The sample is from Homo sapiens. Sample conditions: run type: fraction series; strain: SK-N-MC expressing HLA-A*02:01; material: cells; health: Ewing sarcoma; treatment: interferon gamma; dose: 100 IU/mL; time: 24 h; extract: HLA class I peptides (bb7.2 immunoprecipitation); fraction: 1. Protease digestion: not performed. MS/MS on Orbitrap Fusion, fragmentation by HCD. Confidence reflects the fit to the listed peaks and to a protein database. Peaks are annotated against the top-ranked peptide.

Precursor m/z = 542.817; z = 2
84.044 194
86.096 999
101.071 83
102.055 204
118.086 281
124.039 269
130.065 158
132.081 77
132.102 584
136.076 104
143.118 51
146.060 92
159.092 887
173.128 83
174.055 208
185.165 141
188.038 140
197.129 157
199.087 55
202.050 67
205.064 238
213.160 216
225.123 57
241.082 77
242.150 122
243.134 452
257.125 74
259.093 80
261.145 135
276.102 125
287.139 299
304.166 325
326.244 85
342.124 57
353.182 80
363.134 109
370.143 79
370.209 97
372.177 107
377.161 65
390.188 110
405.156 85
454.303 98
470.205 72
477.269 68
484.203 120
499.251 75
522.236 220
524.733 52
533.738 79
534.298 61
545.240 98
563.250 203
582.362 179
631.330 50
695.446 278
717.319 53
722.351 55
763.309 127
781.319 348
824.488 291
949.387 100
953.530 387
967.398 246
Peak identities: [(132.102, "y1"), (261.145, "y2"), (390.188, "y3"), (631.330, "y5"), (213.160, "b2"), (326.244, "b3"), (454.303, "b4"), (582.362, "b5"), (695.446, "b6"), (824.488, "b7"), (953.530, "b8"), (243.134, "y2-H2O"), (372.177, "y3-H2O"), (185.165, "a2"), (534.298, "p-NH3++"), (370.209, "int. LQQ"), (499.251, "int. QQIE"), (84.044, "Imm-E-H2O"), (86.096, "Imm-L/I"), (101.071, "Imm-Q"), (102.055, "Imm-E")]
Call: VLLQQIEEL (confident, 99%)
PTMs: none; Bond coverage: 7 of 8; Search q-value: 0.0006; Order not fixed by the main ion series: V1-L2